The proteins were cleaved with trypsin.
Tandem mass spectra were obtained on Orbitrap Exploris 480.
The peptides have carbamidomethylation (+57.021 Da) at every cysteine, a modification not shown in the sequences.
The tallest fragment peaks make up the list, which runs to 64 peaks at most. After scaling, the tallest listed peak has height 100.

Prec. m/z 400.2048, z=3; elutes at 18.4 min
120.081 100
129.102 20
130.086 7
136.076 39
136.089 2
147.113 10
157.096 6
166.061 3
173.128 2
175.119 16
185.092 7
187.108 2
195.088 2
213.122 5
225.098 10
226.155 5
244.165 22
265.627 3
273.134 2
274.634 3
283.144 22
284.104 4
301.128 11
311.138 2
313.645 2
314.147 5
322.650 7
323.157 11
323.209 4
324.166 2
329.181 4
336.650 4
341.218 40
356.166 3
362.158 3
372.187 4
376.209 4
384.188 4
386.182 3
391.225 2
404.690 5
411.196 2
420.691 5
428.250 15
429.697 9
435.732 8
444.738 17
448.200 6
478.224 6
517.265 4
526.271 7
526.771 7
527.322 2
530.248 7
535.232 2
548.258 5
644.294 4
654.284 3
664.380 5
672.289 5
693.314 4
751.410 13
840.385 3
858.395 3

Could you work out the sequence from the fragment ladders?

With m/z 400.2048 and charge 3+, the precursor has a neutral mass of 1197.593 Da.

y series | from C-terminus | start H2O + H+ (19.018):
y1 147.113: +128.095 = K
y2 244.165: +97.052 = P
y3 341.218: +97.053 = P
y4 428.250: +87.032 = S
y5 527.322: +99.072 = V
y6 664.380: +137.058 = H
y7 751.410: +87.030 = S
MH+ exceeds the last y ion by 447.19, corresponding to a stretch that the mass alone does not identify

b ions, from the N-terminus, starting at a proton (1.007):
b2 311.138: +310.131 = a gap consistent with F + Y
b3 448.200: +137.062 = H
b4 535.232: +87.032 = S
b5 672.289: +137.057 = H
b7 858.395: +186.106 = a gap consistent with S + V
(MH+ - H2O) less the final b ion: 322.19 = a stretch that the mass alone does not identify

Partial sequence: [310.131]HSHVSPPK.

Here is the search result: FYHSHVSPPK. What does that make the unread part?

Gap 310.131 -> FY (310.132)
The peptide's calculated mass is 1197.593 Da.

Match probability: 99%
Fragment assignments:
y1	147.113
y2	244.165
y3	341.218
y4	428.250
y5	527.322
y6	664.380
y7	751.410
y7²⁺	376.209
y8²⁺	444.738
y9²⁺	526.271
b2	311.138
b3	448.200
b4	535.232
b5	672.289
b5²⁺	336.650
b6²⁺	386.182
b7	858.395
b7²⁺	429.697
b8²⁺	478.224
y1-H2O	129.102
y1-NH3	130.086
y2-H2O	226.155
y3-H2O	323.209
y8-H2O²⁺	435.732
y9-H2O²⁺	517.265
b5-H2O	654.284
b7-H2O	840.385
b7-H2O²⁺	420.691
a2	283.144
a5	644.294
int(SP-CO)	157.096
int(SP)	185.092
int(VS)	187.108
int(HS)	225.098
int(YH-CO)	273.134
int(YH)	301.128
int(SHV)	324.166
int(HSH)	362.158
int(SHVS)	411.196
Imm-F	120.081
Imm-Y	136.076
y9²⁺ M+1	526.771